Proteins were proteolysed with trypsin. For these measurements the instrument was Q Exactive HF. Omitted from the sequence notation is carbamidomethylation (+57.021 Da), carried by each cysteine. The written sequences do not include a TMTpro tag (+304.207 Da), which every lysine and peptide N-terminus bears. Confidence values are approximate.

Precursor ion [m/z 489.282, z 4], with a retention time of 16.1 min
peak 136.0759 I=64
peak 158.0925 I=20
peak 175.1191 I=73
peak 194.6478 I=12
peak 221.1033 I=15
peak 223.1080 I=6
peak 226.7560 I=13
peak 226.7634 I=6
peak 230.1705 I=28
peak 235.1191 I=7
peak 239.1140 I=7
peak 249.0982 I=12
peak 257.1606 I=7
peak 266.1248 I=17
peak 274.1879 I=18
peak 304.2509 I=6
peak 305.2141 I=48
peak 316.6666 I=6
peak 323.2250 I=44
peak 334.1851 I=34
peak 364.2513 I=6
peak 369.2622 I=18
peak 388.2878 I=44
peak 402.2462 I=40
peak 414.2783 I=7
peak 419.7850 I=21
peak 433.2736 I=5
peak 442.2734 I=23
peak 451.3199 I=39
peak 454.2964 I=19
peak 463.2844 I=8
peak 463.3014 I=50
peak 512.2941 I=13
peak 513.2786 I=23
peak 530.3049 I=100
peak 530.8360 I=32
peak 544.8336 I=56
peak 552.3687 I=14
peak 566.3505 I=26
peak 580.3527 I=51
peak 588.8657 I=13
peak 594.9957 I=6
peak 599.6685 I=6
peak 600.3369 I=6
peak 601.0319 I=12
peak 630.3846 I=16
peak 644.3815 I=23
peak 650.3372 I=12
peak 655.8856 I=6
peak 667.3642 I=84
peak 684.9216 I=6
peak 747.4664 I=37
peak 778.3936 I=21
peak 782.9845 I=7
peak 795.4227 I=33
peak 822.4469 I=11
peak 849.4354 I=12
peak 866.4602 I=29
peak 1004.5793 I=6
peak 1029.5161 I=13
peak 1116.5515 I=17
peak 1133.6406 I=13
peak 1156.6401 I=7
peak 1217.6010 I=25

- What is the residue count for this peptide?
  It contains 11 residues.

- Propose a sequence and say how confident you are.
  KTSYAQHQQVR [very high]

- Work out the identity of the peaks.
  175.1191 [y1], 274.1879 [y2], 402.2462 [y3], 530.3049 [y4], 667.3642 [y5], 334.1851 [y5 2+], 795.4227 [y6], 866.4602 [y7], 1029.5161 [y8], 1116.5515 [y9], 1217.6010 [y10], 369.2622 [b1 2+], 419.7850 [b2 2+], 463.3014 [b3 2+], 544.8336 [b4 2+], 580.3527 [b5 2+], 644.3815 [b6 2+], 158.0925 [y1-NH3], 257.1606 [y2-NH3], 512.2941 [y4-H2O], 513.2786 [y4-NH3], 650.3372 [y5-NH3], 778.3936 [y6-NH3], 849.4354 [y7-NH3], 454.2964 [b3-H2O 2+], 266.1248 [internal-QH], 136.0759 [immonium Y], 305.2141 [intact tag]